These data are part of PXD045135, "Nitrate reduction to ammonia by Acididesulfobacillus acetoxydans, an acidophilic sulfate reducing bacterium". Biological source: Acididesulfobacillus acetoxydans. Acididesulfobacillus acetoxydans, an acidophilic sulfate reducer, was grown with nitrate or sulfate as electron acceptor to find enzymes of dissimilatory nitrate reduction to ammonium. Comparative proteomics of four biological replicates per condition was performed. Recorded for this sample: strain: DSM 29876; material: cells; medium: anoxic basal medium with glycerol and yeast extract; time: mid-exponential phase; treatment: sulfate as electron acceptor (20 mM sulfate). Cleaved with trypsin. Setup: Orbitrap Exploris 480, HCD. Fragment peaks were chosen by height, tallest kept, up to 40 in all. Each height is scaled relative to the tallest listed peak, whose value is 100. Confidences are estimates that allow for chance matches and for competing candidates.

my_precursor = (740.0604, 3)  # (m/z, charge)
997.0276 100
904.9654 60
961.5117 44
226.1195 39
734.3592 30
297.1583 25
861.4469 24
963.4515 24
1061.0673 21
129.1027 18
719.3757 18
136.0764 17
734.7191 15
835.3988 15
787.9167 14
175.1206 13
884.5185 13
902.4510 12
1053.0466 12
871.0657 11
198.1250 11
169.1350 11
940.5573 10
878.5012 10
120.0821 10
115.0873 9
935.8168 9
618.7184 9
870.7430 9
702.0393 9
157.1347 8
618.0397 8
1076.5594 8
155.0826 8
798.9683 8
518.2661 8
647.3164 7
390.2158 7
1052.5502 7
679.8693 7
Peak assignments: 175.1206 [y1]; 679.8693 [y11^2]; 787.9167 [y13^2]; 861.4469 [y14^2]; 904.9654 [y15^2]; 961.5117 [y16^2]; 997.0276 [y17^2]; 1061.0673 [y18^2]; 226.1195 [b2]; 297.1583 [b3]; 1052.5502 [y18-17^2]; 198.1250 [a2]; 120.0821 [imm(F)]; 1053.0466 [y18-17^2 isotope]
Top hit: PQALSFSEELTEVQSQLRR
Confidence in the match: good, 90%
Also possible: none found
Mods: none
Formula: C95H156N28O33
Protein match: Geranylgeranyl pyrophosphate synthase (DEACI_2408, A0A8S0X5K9)
Residues: 2-20